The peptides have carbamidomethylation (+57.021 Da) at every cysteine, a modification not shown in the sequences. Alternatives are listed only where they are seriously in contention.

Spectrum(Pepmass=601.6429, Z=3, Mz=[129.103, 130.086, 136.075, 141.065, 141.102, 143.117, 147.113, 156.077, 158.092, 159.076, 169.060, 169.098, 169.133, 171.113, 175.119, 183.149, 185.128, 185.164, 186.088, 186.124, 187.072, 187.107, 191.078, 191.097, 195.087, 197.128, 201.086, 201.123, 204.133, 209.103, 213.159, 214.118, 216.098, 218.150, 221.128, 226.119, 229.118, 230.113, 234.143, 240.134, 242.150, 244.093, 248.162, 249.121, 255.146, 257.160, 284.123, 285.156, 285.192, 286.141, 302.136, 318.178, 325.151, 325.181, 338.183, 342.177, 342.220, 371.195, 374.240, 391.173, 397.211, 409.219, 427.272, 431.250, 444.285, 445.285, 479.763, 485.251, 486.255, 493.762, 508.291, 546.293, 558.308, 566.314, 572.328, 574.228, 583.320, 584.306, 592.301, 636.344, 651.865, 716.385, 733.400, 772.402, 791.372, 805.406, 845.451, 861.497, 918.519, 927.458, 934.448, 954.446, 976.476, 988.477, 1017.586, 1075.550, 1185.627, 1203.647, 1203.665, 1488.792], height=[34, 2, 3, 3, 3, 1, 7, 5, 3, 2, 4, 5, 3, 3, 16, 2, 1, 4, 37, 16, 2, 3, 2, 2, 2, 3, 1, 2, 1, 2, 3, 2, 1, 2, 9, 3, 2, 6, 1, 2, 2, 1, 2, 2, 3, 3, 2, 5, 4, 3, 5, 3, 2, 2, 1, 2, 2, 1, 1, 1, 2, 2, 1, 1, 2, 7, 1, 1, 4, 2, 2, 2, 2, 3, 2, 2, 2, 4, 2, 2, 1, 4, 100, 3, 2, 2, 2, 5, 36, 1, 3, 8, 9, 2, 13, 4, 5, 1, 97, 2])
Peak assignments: y1 +K at 147.113 | y2 +A at 218.150 | y12 at 1203.665 | y13^2+ +V at 651.865 | y15 +DA at 1488.792 | b2 +DA at 187.072 | y1-18 at 129.103 | y1-17 at 130.086 | y2-17 at 201.123 | y3-17 at 338.183 | b2-18 at 169.060 | a2 at 159.076 | int. GAG at 186.088 | int. PAG at 226.119 | int. DAV at 286.141
Sequence: DAQDAVPAGAGRPEIHAK
Confidence: highly likely, 90%
Modifications: none | Molecular formula: C76H123N25O26 | Bond coverage: 6 of 17 | Order not fixed by the main ion series: D1-A2, D4-A5, P7-H16

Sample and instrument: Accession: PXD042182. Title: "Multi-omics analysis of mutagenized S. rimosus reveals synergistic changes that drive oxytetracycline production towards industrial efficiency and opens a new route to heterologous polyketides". The analysed material came from Streptomyces rimosus subsp. rimosus. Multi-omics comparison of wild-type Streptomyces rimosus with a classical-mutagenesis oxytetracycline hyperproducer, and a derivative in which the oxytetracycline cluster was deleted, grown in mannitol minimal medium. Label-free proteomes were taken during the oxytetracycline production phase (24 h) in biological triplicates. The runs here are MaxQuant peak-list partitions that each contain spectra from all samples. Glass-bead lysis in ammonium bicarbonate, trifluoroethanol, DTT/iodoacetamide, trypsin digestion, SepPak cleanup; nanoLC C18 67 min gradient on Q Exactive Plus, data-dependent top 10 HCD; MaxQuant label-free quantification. Sample details: material: cells. Protease used: trypsin. The peak lists were processed by MaxQuant, which moves fragments of known charge to their 1+ m/z.